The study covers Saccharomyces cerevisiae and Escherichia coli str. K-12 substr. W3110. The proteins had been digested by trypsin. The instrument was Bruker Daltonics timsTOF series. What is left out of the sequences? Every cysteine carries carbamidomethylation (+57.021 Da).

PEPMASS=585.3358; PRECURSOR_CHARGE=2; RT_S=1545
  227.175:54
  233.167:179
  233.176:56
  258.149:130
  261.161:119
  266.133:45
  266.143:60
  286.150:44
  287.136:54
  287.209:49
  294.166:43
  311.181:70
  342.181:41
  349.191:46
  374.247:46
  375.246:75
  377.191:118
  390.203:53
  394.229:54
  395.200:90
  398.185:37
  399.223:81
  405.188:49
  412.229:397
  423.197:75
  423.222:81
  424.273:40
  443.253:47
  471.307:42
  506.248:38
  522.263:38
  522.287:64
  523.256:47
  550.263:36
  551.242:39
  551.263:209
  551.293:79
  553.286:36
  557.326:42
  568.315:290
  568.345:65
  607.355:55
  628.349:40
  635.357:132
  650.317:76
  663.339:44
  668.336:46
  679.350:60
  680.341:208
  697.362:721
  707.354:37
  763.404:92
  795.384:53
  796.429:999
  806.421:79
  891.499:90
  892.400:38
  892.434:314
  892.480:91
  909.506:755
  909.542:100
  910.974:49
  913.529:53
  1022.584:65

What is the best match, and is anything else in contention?
FLLVEGVHQK
Assignment confidence: 0.99
Alternatives: none in contention

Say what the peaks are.
796.429 → y7
909.506 → y8
697.362 → y6
412.229 → y3
568.315 → y5
680.341 → y6-17
233.167 → a2
258.149 → y2-17
261.161 → b2
892.480 → y8-17
891.499 → y8-18
395.200 → y3-17
399.223 → LVEG internal
551.293 → y5-17
423.197 → EGVH internal
1022.584 → y9
679.350 → y6-18
227.175 → LL internal
390.203 → y7-17^2
349.191 → y6^2
374.247 → b3